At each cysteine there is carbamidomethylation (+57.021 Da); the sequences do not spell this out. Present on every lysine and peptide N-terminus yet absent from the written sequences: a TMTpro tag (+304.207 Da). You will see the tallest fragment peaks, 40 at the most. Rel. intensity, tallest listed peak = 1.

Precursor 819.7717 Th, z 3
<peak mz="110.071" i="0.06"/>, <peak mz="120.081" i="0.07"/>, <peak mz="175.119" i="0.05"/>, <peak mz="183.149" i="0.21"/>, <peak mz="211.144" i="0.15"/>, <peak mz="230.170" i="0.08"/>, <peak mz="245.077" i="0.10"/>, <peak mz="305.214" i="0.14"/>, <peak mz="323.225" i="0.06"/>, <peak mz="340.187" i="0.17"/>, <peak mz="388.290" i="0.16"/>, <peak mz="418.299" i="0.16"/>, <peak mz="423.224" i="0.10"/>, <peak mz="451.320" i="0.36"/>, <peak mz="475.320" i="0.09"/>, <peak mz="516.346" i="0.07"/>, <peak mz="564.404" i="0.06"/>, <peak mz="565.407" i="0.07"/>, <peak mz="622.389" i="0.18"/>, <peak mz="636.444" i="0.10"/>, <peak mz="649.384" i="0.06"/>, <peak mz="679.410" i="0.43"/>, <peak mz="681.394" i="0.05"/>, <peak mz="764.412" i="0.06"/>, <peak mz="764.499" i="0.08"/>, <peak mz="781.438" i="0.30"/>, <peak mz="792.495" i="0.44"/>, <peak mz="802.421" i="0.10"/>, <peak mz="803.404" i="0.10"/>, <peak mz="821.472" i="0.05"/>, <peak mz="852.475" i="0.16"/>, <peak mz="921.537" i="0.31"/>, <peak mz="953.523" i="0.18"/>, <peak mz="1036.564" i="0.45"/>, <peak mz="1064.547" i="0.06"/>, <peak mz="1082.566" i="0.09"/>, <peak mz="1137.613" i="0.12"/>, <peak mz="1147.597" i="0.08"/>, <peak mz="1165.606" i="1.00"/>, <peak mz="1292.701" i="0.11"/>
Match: LGFGLEDEPLETATKDN
Conf.: firm
Modified residues: only the fixed ones
Monoisotopic mass: 2456.2932 Da
Intensity explained: 78%
Cleavages seen: 12 of 16
Source protein: Erlin-2 (Erlin2, B5DEH2)
Order taken from the database: P9-L10, T14-N17
Fragment assignments: 781.438 (y4) | 852.475 (y5) | 953.523 (y6) | 1082.566 (y7) | 1292.701 (y9) | 418.299 (b1) | 475.320 (b2) | 622.389 (b3) | 679.410 (b4) | 792.495 (b5) | 921.537 (b6) | 1036.564 (b7) | 1165.606 (b8) | 764.412 (y4-17) | 1064.547 (y7-18) | 1147.597 (b8-18) | 764.499 (a5) | 1137.613 (a8) | 183.149 (int(PL-28)) | 211.144 (int(PL)) | 245.077 (int(ED)) | 340.187 (int(EPL)) | 649.384 (int(TKD)) | 120.081 (imm F) | 305.214 (whole tag)

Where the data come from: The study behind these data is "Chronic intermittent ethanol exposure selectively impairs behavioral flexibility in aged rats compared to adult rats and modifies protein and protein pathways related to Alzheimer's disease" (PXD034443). The sample was sourced from Rattus norvegicus. Sample details: material: hippocampus; time: young adult (8 weeks old at start); tmt mix: ethanol gavage and water gavage rats; fraction: 21. The protease here was trypsin. Instrument | Q Exactive HF.